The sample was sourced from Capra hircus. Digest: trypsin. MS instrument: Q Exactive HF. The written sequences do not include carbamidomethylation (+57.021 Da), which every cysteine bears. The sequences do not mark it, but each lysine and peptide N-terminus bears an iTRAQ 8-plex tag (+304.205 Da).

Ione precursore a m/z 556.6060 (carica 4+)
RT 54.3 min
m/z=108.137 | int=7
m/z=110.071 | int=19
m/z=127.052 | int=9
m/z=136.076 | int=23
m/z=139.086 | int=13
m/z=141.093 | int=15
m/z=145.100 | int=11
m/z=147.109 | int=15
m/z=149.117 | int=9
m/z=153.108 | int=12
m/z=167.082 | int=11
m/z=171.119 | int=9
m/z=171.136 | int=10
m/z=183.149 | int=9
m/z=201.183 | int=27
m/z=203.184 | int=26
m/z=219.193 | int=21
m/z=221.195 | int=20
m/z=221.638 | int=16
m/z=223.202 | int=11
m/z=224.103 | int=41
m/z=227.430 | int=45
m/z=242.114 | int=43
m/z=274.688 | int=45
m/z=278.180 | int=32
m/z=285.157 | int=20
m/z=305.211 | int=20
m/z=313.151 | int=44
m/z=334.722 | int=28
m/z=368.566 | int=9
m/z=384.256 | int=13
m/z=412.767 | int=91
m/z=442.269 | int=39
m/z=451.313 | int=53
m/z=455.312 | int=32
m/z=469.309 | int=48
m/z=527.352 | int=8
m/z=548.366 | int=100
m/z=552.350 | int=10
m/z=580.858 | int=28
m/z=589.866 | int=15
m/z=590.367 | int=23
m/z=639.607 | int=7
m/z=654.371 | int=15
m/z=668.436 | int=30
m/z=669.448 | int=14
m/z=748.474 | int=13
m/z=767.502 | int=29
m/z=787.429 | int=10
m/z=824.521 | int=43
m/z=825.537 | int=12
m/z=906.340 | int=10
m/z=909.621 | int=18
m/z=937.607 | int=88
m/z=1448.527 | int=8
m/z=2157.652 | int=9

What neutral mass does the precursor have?
2222.395 Da = 4 × (m/z − 1.00728).

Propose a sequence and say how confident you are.
HLLVGLPSGAILSLPK (99%)

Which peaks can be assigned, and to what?
451.313 [y1] | 548.366 [y2] | 274.688 [y2^2+] | 748.474 [y4] | 442.269 [b1] | 221.638 [b1^2+] | 278.180 [b2^2+] | 668.436 [b3] | 334.722 [b3^2+] | 767.502 [b4] | 384.256 [b4^2+] | 824.521 [b5] | 412.767 [b5^2+] | 937.607 [b6] | 469.309 [b6^2+] | 589.866 [b9^2+] | 580.858 [b9-H2O^2+] | 527.352 [a2] | 552.350 [precursor-NH3^4+] | 224.103 [int(PSG-H2O)] | 242.114 [int(PSG)] | 313.151 [int(PSGA)] | 110.071 [H immonium] | 305.211 [whole tag]

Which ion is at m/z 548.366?
Assignment for m/z 548.366: y2, i.e. the last 2 residues (PK), charge 1+.